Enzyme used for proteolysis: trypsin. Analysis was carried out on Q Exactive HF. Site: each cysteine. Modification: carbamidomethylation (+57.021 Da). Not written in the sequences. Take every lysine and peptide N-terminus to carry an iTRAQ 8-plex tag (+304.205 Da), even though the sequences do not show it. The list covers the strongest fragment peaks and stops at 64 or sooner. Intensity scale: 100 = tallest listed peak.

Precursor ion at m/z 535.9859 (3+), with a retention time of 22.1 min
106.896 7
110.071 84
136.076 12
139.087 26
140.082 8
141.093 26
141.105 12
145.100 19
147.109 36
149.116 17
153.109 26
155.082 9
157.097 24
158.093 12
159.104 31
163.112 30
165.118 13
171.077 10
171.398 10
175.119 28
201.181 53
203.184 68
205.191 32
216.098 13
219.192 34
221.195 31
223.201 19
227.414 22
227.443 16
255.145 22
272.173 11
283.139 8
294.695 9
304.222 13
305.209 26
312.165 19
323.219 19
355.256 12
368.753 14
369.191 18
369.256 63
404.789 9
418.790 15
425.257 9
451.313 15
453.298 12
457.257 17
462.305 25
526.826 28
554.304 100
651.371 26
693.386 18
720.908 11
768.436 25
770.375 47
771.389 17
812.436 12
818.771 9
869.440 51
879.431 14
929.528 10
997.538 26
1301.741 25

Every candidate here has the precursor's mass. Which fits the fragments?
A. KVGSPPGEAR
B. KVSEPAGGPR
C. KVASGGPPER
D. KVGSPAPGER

Choice B, KVSEPAGGPR. b and y ions matched: 5 for A, 10 for B, 5 for C and 5 for D.

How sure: secure
Matched peaks: {"y1": 175.12, "y2": 272.17, "y5": 457.26, "y6": 554.30, "y8": 770.38, "y9": 869.44, "b1++": 369.26, "b2++": 418.79, "b3++": 462.31, "b4++": 526.83, "y1-NH3": 158.09, "y2-NH3": 255.15, "y3-NH3": 312.17, "y4-NH3": 369.19, "b3-H2O++": 453.30, "int. PAGG": 283.14, "cleaved tag": 305.21}